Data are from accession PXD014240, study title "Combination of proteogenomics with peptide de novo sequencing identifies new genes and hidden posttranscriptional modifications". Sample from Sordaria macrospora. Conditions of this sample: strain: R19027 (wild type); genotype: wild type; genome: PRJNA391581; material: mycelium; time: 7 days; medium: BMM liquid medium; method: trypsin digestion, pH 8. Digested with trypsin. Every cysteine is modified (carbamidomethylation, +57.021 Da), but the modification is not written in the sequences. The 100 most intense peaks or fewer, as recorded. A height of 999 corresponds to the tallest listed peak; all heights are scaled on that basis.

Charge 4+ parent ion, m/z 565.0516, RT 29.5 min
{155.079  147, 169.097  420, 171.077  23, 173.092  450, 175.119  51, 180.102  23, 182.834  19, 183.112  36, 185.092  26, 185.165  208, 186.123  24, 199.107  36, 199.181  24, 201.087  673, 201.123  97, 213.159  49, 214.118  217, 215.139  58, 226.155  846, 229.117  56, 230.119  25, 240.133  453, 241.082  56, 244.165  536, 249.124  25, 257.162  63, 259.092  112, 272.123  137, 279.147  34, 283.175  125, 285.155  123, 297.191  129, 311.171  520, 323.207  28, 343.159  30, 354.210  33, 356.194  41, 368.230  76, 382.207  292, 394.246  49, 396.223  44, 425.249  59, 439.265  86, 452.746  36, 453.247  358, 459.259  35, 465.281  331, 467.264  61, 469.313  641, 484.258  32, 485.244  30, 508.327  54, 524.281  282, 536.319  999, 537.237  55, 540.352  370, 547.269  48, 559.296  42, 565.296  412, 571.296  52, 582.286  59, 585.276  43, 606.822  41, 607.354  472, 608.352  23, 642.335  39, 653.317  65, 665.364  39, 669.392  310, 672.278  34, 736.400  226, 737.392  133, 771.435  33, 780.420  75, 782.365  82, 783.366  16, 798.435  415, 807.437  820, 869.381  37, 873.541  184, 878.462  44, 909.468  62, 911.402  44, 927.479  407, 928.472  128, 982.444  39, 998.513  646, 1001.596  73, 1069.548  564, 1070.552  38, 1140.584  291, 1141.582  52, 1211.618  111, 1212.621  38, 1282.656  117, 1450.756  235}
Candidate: AEAPKPAAAPAAAAAAEEEAPKPK [99%]
Mods: none
Chemical formula: C99H161N27O33
Mass error: +1.0 ppm
Bonds covered: 17 of 23
Species: Sordaria macrospora
Neutral mass: 2256.177 Da
Order taken from the database: A1-E2, P4-A7, P21-K22, P23-K24
Assigned peaks: y2 +PK (244.17), y4 +PK (469.31), y5 +A (540.35), y6 +E (669.39), y7 +E (798.44), y8 +E (927.48), y9 +A (998.51), y10 +A (1069.55), y11 +A (1140.58), y12 +A (1211.62), y13 +A (1282.66), y15 +PA (1450.76), y15^3 (484.26), b2 +AE (201.09), b3 +A (272.12), b7 (665.36), b8 +A (736.40), b9 +A (807.44), b10^2 +P (452.75), b13^2 +AAA (559.30), y2-H2O (226.16), y7-H2O (780.42), y8-H2O (909.47), b5-H2O^2 (240.13), a2 (173.09), int. AP (169.10), int. AAA (214.12), int. EE-H2O (241.08), int. EE (259.09), int. AAAA (285.16), int. APK (297.19), int. PAAA (311.17), int. PKP (323.21), int. AAAE (343.16), int. KPAA (368.23), int. PAAAA (382.21), int. APKP (394.25), int. PAAAAA (453.25), int. PKPAA (465.28), int. PKPAAA (536.32), y10 13C (1070.55), y11 13C (1141.58), y12 13C (1212.62)